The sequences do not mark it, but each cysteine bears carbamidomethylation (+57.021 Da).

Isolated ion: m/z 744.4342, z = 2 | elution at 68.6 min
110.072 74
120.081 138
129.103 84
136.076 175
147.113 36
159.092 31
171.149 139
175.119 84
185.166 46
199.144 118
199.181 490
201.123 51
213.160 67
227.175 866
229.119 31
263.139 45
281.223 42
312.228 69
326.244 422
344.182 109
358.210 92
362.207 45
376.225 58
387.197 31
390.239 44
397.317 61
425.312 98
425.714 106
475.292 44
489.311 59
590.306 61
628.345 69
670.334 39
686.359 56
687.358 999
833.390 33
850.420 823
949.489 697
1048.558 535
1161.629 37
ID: GRLLVVYPWTQR, strong
PTMs: none
Chemical formula: C70H110N20O16
Calculated mass: 1486.8409 Da
Precursor mass error: +8.7 ppm
Bond coverage: 6 of 11
Order taken from the database: G1-L4, W9-Q11
Fragment assignments: 136.076 immonium Y, 159.092 immonium W, 171.149 internal-VV-28, 175.119 y_1, 185.166 internal-LV-28, 199.144 internal-VV, 199.181 internal-LL-28, 213.160 internal-LV, 227.175 internal-LL, 263.139 internal-VY, 312.228 internal-LVV, 326.244 internal-LLV, 362.207 internal-VVY, 387.197 y_3-17, 425.312 internal-LLVV, 425.714 y_6^2+, 475.292 internal-LVVY, 590.306 y_4, 670.334 y_5-17, 687.358 y_5, 833.390 y_6-17, 850.420 y_6, 949.489 y_7, 1048.558 y_8

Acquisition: Sample organism: Homo sapiens. Experimental condition: material: lung tissue; clinical group: adjacent non-malignant lung tissue; method: nanoLC-MS/MS, Q Exactive Plus, data-dependent, label-free. Fragmented by HCD.